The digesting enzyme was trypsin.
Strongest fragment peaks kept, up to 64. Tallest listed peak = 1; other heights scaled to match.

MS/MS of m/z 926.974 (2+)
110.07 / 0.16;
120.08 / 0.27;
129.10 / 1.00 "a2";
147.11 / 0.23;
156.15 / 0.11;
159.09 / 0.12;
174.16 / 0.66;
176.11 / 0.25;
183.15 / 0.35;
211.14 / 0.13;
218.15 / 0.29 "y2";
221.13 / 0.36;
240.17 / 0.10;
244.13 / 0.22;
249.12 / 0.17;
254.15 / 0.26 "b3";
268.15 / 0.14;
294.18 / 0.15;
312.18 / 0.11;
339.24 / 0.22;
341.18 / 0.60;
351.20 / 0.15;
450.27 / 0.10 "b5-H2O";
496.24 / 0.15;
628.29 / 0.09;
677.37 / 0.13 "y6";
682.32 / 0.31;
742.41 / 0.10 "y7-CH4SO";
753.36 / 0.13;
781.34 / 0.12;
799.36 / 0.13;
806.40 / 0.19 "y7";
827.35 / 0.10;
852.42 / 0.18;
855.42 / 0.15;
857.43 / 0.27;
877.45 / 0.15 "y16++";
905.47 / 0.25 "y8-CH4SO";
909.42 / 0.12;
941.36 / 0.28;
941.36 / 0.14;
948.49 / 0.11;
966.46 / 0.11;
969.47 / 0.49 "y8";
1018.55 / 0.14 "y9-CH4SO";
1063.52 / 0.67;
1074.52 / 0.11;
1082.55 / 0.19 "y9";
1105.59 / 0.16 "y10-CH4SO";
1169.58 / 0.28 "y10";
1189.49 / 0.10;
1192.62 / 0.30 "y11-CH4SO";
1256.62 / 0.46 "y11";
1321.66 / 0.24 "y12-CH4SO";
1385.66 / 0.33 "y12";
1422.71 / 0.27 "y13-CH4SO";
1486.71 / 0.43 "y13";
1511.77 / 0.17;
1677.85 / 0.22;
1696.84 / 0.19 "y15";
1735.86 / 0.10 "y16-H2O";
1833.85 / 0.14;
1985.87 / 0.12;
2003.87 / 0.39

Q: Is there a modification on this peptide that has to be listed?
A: Yes, this peptide carries oxidation on M12.

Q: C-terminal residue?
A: Lysine [K].

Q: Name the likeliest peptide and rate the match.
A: VGPLTESSIYEM[Oxidation]QALAK, near certain

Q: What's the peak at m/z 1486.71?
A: m/z: 1486.71 | Ion: y13 | Description: the last 13 residues (TESSIYEMQALAK), charge 1+

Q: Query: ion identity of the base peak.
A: m/z 129.10 represents a2, namely the first 2 residues (VG), charge 1+, minus CO.

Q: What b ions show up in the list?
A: b3.